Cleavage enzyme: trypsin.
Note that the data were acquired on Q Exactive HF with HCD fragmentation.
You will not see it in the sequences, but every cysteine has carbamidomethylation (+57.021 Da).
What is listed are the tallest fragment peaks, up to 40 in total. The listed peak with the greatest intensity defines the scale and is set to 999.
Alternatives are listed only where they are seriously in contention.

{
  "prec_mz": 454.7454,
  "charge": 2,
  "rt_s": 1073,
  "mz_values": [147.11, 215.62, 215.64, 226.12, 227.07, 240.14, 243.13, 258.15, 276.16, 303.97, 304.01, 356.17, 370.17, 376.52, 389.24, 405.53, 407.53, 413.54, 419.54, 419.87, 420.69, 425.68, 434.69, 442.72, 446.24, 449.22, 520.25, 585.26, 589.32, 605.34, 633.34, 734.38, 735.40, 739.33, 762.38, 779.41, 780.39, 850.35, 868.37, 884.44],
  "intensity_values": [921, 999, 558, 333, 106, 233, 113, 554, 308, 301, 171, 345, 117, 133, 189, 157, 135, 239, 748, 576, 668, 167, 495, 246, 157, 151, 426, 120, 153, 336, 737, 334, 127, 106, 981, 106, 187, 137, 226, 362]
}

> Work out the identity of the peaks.
mz,ion
147.11,y1
258.15,y2-H2O
276.16,y2
389.24,y3
449.22,b3
520.25,b4
589.32,y5
605.34,a5
633.34,b5
734.38,a6
762.38,b6

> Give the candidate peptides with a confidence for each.
YREALEK
Conf.: secure, 98%
Competing matches: none in contention

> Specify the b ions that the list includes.
b3, b4, b5 and b6.